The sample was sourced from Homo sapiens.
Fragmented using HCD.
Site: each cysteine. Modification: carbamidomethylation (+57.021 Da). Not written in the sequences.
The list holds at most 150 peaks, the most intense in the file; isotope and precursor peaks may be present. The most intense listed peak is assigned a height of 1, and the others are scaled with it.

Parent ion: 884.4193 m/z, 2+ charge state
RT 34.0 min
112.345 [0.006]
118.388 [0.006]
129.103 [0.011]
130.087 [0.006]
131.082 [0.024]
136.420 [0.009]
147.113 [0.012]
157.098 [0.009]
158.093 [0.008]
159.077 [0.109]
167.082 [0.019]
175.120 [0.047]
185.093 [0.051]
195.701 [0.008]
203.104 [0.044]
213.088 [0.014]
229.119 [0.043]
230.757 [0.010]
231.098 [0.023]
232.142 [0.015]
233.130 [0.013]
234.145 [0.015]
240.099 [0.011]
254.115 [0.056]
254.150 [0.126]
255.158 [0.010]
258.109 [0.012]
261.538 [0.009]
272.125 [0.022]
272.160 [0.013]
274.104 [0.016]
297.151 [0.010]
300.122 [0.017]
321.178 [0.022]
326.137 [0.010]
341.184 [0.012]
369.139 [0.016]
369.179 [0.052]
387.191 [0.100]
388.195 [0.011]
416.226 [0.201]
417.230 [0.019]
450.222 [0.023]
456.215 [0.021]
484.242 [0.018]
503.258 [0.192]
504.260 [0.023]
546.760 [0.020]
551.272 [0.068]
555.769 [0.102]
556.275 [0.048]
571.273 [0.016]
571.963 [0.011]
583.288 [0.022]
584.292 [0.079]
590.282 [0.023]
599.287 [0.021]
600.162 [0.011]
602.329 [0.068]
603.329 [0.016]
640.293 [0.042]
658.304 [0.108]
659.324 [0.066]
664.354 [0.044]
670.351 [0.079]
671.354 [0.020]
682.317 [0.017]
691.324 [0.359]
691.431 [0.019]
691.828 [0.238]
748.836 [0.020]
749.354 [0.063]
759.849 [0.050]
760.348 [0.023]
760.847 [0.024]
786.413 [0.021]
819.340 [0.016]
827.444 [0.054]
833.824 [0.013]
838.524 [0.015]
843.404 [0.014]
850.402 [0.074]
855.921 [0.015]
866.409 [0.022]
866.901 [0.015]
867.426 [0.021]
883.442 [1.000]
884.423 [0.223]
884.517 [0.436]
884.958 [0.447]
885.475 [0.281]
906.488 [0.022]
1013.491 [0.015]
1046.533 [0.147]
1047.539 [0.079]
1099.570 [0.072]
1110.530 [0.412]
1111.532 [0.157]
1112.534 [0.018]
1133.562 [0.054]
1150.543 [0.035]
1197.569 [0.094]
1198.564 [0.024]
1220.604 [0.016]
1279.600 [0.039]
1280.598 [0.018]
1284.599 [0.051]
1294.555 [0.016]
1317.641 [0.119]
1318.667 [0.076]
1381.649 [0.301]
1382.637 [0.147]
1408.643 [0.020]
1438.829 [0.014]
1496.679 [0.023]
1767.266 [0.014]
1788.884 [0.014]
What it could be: {"GTLDPSSPYTM(ox)VSPSGR": "confident, 99%"}
Mods: oxidation on M11
Elemental formula: C74H118N20O28S
Calculated mass: 1766.8145 Da
Intensity explained: 54%
Bond coverage: 15 of 16
Precursor neutral mass: 1766.824 Da
Stretches of unproven order: P14-S15
Marked peaks: y1 175.120, y2 232.142, y4 416.226, y5 503.258, y6 602.329, y7 749.354, y8 850.402, y9 1013.491, y10 1110.530, y10 2+ 555.769, y11 1197.569, y11 2+ 599.287, y12 1284.599, y13 1381.649, y13 2+ 691.324, y14 1496.679, y14 2+ 748.836, y16 2+ 855.921, b2 159.077, b3 272.160, b4 387.191, b5 484.242, b6 571.273, b7 658.304, y1-NH3 158.093, y8-CH4SO 786.413, y10-CH4SO 1046.533, y10-H2O 2+ 546.760, y11-CH4SO 1133.562, y11-H2O 2+ 590.282, y12-CH4SO 1220.604, y13-CH4SO 1317.641, y13-CH4SO 2+ 659.324, y13-H2O 2+ 682.317, b3-H2O 254.150, b4-H2O 369.179, b7-H2O 640.293, a2 131.082, p 2+ 884.423, int. PS-CO 157.098, int. PS-H2O 167.082, int. PS 185.093, int. DP 213.088, int. LD 229.119, int. PSS-H2O 254.115, int. PSS 272.125, int. DPS 300.122, b4 iso1 388.195, y4 iso1 417.230, y5 iso1 504.260, y10 2+ iso1 556.275, y6 iso1 603.329, y13 2+ iso1 691.828, y10-CH4SO iso1 1047.539, y10 iso1 1111.532, y10 iso2 1112.534, y11 iso1 1198.564